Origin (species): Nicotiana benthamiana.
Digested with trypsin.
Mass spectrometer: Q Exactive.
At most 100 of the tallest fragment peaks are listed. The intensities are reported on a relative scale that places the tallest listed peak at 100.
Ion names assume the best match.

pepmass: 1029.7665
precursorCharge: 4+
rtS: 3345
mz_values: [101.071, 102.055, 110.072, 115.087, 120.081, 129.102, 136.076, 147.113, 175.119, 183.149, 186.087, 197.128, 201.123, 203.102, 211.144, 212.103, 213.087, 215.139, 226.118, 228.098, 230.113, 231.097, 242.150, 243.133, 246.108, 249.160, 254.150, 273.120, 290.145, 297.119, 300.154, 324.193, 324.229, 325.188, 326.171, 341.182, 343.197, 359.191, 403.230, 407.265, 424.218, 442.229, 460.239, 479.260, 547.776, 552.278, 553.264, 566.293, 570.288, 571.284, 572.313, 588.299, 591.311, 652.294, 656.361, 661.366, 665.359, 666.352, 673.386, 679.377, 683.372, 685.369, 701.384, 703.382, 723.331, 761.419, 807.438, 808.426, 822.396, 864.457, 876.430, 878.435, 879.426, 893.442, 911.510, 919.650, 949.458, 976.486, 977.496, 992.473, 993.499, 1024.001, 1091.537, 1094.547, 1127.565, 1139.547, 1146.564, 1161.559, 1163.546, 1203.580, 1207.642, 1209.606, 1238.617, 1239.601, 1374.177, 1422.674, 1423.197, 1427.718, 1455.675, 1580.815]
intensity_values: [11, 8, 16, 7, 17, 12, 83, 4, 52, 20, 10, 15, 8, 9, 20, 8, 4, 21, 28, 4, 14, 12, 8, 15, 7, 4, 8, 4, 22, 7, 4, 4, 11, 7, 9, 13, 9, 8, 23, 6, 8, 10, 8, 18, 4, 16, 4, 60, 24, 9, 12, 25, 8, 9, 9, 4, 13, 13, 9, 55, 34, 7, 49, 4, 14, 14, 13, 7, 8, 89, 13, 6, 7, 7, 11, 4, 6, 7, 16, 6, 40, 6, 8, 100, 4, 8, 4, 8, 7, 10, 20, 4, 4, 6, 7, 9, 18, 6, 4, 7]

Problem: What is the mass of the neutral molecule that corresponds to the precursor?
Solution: M = (m/z − 1.00728) × 4 = 4115.037 Da.

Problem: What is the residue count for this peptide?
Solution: It contains 37 residues.

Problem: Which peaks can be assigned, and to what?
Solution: imm(Q) 101.071; imm(E) 102.055; imm(H) 110.072; imm(Y) 136.076; y1 175.119; internal IP-CO 183.149; internal GQ 186.087; internal IT-H2O 197.128; internal SI 201.123; internal TE-CO 203.102; internal IP 211.144; internal PN 212.103; internal PD 213.087; internal IT 215.139; b3-H2O 228.098; internal TQ 230.113; internal TE 231.097; internal QI 242.150; b3 246.108; y2-NH3 273.120; y2 290.145; internal IPI 324.229; internal ITQ-H2O 325.188; internal PDL 326.171; b4-H2O 341.182; internal ITQ 343.197; b4 359.191; y3 403.230; y7-NH3²⁺ 424.218; b5-H2O 442.229; b5 460.239; y9²⁺ 547.776; y4 566.293; b6-H2O 570.288; internal PILTM(ox) 572.313; b6 588.299; y5-H2O 661.366; a7 673.386; y5 679.377; b7-H2O 683.372; b7 701.384; y6 807.438; y7 864.457; y23³⁺ 878.435; b9 911.510; y8-NH3 976.486; y8 993.499; b19-H2O²⁺ 1024.001; y9 1094.547; y10 1207.642; y24²⁺ 1374.177; y25²⁺ 1422.674; y12 1427.718; b15-H2O 1580.815

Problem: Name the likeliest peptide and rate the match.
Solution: TGSITQIPILTM(ox)PNDDITHPTPDLTGYITEGQIYIDR - 0.99

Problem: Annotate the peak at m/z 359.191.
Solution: The ion b4 gives the peak at m/z 359.191; it corresponds to the first 4 residues (TGSI), charge 1+.

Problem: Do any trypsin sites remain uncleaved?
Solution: No site was missed.

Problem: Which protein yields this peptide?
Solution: Vacuolar proton pump subunit B (LOC104213056, A0A1U7VEK8, Nicotiana sylvestris), residues 323 to 359; the same sequence is also encoded elsewhere (other genes: 6).

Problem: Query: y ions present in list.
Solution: y1, y2, y3, y4, y5, y6, y7, y8, y9, y10, y12, y23, y24 and y25.